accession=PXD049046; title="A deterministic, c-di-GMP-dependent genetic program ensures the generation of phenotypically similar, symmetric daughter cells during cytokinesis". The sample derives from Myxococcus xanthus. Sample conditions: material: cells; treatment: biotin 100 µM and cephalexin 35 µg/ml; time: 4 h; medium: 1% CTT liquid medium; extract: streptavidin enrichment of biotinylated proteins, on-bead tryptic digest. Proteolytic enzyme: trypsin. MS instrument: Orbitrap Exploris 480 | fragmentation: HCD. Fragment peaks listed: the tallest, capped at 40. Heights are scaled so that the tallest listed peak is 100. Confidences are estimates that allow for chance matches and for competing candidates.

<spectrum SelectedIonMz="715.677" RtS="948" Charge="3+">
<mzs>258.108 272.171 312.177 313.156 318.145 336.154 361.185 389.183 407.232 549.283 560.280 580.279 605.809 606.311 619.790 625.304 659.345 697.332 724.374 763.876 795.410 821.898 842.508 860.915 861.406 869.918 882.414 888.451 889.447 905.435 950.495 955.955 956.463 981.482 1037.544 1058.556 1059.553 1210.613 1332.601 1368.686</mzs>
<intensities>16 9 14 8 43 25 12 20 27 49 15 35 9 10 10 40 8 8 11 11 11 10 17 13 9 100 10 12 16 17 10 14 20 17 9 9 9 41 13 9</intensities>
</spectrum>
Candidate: AYTAPDGTSAPYSDKNVPYK [90%]
Mods: none | Formula: C96H141N23O33 | Calculated mass: 2144.0062 Da | Intensity explained: 51% | Bonds covered: 8 of 19 | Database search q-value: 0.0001 | Measured neutral mass: 2144.009 Da | Residues whose order the peaks leave open: A1-Y2, P5-D6, G7-T8, S9-A10, P11-Y12, S13-V17, P18-K20
Matched peaks:
318.145,b3-H2O
336.154,b3
389.183,b4-H2O
407.232,y3
605.809,y10++
606.311,y10++ iso1
763.876,y14++
860.915,y16-H2O++
861.406,y16-NH3++
869.918,y16++
905.435,y17++
950.495,y8
955.955,y18++
956.463,y18++ iso1
1210.613,y10
1368.686,y12
Apparently also in the isolation window: TAHGQGTGTAVQELAVPTDHR (3+, m/z 716.02): y2 312.177, y5 625.304, y6 724.374, y7 795.410, y9 1037.544